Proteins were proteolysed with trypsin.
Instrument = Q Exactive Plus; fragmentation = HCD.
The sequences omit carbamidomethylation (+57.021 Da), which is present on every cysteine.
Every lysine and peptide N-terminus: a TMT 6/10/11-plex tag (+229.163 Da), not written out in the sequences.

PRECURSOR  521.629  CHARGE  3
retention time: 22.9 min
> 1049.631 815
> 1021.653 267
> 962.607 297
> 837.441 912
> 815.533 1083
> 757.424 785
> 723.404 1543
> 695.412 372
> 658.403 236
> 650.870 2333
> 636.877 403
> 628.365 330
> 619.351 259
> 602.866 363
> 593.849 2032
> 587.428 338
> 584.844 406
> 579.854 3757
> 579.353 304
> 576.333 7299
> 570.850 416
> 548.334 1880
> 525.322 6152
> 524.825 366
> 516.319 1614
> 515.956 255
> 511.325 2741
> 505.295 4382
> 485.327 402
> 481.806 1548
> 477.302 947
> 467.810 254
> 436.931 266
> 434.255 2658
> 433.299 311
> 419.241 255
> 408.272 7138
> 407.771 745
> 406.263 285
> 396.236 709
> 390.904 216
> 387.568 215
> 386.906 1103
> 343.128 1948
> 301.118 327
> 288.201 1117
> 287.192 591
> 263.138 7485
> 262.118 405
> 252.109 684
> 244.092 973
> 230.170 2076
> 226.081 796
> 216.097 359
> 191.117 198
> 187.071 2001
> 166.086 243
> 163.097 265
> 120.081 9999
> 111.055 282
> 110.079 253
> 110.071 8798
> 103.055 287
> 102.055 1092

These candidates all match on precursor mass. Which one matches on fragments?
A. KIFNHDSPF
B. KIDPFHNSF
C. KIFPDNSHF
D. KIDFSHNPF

Choose D, KIDFSHNPF. Ion matches (b and y): 4 for A, 4 for B, 2 for C and 11 for D.

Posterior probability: 99%
Annotation:
ion	m/z
y1 +F	166.086
y2 +P	263.138
b1 +K	587.428
b3 +ID	815.533
b3^2	408.272
b4 +F	962.607
b4^2	481.806
b5 +S	1049.631
b5^2	525.322
b6^2 +H	593.849
b7^2 +N	650.870
b5-H2O^2	516.319
b6-H2O^2	584.844
parent-NH3^3	515.956
internal HN	252.109
imm H	110.071
imm F	120.081
cleaved tag	230.170